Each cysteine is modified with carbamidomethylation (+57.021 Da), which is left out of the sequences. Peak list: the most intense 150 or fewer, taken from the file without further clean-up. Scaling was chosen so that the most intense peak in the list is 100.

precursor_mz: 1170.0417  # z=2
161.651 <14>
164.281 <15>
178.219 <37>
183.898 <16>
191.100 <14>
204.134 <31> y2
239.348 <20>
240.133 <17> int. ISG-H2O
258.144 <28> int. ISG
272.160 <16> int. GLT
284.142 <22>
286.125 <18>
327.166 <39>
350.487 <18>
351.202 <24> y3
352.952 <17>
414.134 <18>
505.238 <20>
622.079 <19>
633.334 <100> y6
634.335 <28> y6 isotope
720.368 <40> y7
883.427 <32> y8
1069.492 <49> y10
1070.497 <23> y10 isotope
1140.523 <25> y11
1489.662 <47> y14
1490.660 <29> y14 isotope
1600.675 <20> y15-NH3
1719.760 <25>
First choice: YSISGLTQGYEAGEYSPNAFGK (confidence 90%)
Mods: none; Chemical formula: C105H151N25O36; Monoisotopic mass: 2338.0754 Da; Error: -2.8 ppm; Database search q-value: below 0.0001; Protein: CarboxypepD_reg-like domain-containing protein (Fjoh_2401, A5FH87); Residues: 138-159; Species: Flavobacterium johnsoniae; Neutral mass: 2338.069 Da

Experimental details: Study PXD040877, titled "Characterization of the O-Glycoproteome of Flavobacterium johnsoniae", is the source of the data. Organism: Flavobacterium johnsoniae UW101. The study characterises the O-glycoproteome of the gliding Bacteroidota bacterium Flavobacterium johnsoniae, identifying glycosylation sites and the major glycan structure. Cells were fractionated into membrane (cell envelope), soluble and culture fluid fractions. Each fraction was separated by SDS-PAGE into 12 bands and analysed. Experimental condition: strain: UW101; extract: SDS-PAGE gel bands, trypsin digest. Proteins were cut into peptides with trypsin. The data come from Orbitrap Fusion Lumos.